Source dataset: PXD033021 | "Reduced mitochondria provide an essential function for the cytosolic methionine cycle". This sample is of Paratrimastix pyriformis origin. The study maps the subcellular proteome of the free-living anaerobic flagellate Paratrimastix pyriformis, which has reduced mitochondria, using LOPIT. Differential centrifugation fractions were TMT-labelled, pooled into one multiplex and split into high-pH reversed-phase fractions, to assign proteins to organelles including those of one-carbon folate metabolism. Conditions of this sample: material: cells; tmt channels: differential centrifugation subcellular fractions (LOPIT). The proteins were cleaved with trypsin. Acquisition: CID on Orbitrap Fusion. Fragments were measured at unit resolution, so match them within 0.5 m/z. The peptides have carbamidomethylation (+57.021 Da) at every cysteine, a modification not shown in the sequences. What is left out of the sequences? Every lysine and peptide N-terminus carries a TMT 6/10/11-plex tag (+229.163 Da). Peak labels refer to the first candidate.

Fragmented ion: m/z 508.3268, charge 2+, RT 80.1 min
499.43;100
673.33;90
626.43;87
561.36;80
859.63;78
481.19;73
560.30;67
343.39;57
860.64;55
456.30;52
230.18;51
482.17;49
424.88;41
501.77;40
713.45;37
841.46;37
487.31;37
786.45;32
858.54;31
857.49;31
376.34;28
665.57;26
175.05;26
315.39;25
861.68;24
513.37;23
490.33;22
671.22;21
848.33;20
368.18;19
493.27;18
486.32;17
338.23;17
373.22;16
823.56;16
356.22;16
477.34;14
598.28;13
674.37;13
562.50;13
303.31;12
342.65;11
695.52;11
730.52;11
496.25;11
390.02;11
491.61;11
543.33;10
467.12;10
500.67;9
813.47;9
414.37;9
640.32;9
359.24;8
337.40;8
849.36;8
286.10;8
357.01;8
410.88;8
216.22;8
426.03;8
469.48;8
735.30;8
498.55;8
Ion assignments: [(175.05, "y1"), (286.10, "y2-NH3"), (337.40, "y6^2+"), (456.30, "b2"), (499.43, "p-H2O^2+"), (513.37, "b3"), (560.30, "y5"), (626.43, "b4"), (673.33, "y6"), (674.37, "y6 isotope"), (695.52, "b5-H2O"), (713.45, "b5"), (813.47, "a6"), (823.56, "b6-H2O"), (841.46, "b6")]
Proposed sequence: LIGLSQR
Assignment confidence: moderate
Also possible: IIGLSQR - very weak
Mass alone cannot separate the I and L versions.
Precursor neutral mass: 1014.639 Da